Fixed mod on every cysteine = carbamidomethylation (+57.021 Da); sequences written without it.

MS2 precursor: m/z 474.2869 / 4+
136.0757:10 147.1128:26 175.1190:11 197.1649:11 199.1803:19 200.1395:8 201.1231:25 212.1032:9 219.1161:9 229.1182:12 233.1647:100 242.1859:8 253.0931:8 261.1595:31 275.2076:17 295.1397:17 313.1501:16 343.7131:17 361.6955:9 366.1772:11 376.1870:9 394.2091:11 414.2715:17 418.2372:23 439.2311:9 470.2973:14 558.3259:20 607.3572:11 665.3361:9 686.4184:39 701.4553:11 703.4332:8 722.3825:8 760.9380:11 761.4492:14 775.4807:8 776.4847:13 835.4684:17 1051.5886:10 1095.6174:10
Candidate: IFLDLKLHDIPNTVKK
Probability: 0.99
PTMs: none
Molecular formula: C89H148N22O23
Calculated mass: 1893.1088 Da
Explained intensity: 60%
Bonds covered: 7 of 15
Source protein: Orotidine 5'-phosphate decarboxylase (pyrF, C7GD17)
Stretches of unproven order: I1-F2, L3-D4, L5-L7, H8-D9, P11-V14
Assignments: y1 (147.1128), int TV (201.1231), int PN (212.1032), int LD (229.1182), a2 (233.1647), int LK (242.1859), int HD (253.0931), b2 (261.1595), y2 (275.2076), int PNT-18 (295.1397), int PNT (313.1501), y6^2+ (343.7131), int LHD (366.1772), int FLD (376.1870), int LDLK (470.2973), y6 (686.4184), y12^2+ (703.4332), y9 (1051.5886), b9 (1095.6174)

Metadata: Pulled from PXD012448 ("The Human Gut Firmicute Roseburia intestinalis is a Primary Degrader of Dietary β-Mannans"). The sample material stems from Roseburia intestinalis L1-82. Sample details: strain: L1-82; genome: PRJNA30005; medium: YCFA with 0.5% acetylated galactoglucomannan; time: mid-exponential phase. The digest was prepared with trypsin. Instrument: Q Exactive, HCD.